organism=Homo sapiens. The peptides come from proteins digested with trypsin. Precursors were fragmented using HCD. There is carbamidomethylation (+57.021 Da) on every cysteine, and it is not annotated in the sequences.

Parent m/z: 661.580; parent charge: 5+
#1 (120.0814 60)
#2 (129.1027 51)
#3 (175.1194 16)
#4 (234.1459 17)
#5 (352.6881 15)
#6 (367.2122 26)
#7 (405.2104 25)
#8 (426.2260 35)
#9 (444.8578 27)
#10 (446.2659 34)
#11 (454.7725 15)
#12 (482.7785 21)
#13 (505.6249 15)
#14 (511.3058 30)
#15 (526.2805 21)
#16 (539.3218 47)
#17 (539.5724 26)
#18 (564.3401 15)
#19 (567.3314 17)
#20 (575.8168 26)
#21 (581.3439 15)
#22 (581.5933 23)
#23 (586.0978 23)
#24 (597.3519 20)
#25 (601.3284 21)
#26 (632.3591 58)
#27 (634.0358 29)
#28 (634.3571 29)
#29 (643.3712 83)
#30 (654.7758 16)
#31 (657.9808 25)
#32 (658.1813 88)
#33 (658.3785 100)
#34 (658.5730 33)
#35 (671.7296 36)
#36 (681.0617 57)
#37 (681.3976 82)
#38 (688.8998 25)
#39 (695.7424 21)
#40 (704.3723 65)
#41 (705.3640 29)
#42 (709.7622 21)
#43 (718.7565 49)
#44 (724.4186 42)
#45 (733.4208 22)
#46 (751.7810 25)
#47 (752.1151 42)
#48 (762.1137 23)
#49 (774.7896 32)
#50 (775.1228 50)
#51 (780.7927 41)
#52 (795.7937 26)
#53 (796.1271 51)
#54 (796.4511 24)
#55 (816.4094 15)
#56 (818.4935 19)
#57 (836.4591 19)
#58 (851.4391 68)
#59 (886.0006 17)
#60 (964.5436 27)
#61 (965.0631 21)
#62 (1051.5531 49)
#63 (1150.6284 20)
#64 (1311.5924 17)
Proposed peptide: WRYKVSVTLSGKKVTGHILVSLFGNKGNSK (0.99)
Molecular formula: C151H247N43O40 | Backbone bonds with an ion: 16 of 29 | Protein match: Pancreatic triacylglycerol lipase (PNLIP, P16233) | Protein's organism: Homo sapiens | Precursor neutral mass: 3302.864 Da | Order taken from the database: W1-K4, S6-V7, S10-K13, T15-H17, G24-K26, G27-N28, S29-K30
What each peak is:
#1 (120.0814 60) [imm(F)]
#2 (129.1027 51) [y1-H2O]
#3 (175.1194 16) [?]
#4 (234.1459 17) [y2]
#5 (352.6881 15) [y7 2+]
#6 (367.2122 26) [b5 2+]
#7 (405.2104 25) [y4]
#8 (426.2260 35) [y8 2+]
#9 (444.8578 27) [?]
#10 (446.2659 34) [?]
#11 (454.7725 15) [?]
#12 (482.7785 21) [?]
#13 (505.6249 15) [?]
#14 (511.3058 30) [?]
#15 (526.2805 21) [y10 2+]
#16 (539.3218 47) [?]
#17 (539.5724 26) [?]
#18 (564.3401 15) [?]
#19 (567.3314 17) [b9 2+]
#20 (575.8168 26) [y11 2+]
#21 (581.3439 15) [?]
#22 (581.5933 23) [?]
#23 (586.0978 23) [?]
#24 (597.3519 20) [?]
#25 (601.3284 21) [?]
#26 (632.3591 58) [y12 2+]
#27 (634.0358 29) [?]
#28 (634.3571 29) [b4]
#29 (643.3712 83) [b17 3+]
#30 (654.7758 16) [?]
#31 (657.9808 25) [prec-H2O 5+]
#32 (658.1813 88) [prec-NH3 5+]
#33 (658.3785 100) [prec-NH3 5+ isotope]
#34 (658.5730 33) [prec-NH3 5+ 2nd isotope]
#35 (671.7296 36) [?]
#36 (681.0617 57) [b18 3+]
#37 (681.3976 82) [b18 3+ isotope]
#38 (688.8998 25) [y13 2+]
#39 (695.7424 21) [?]
#40 (704.3723 65) [y7]
#41 (705.3640 29) [?]
#42 (709.7622 21) [?]
#43 (718.7565 49) [b19 3+]
#44 (724.4186 42) [y21 3+]
#45 (733.4208 22) [b5]
#46 (751.7810 25) [b20 3+]
#47 (752.1151 42) [b20 3+ isotope]
#48 (762.1137 23) [y22 3+]
#49 (774.7896 32) [?]
#50 (775.1228 50) [?]
#51 (780.7927 41) [b21 3+]
#52 (795.7937 26) [y23 3+]
#53 (796.1271 51) [y23 3+ isotope]
#54 (796.4511 24) [?]
#55 (816.4094 15) [?]
#56 (818.4935 19) [b22 3+]
#57 (836.4591 19) [y16 2+]
#58 (851.4391 68) [y8]
#59 (886.0006 17) [y17 2+]
#60 (964.5436 27) [b17 2+]
#61 (965.0631 21) [?]
#62 (1051.5531 49) [y10]
#63 (1150.6284 20) [y11]
#64 (1311.5924 17) [?]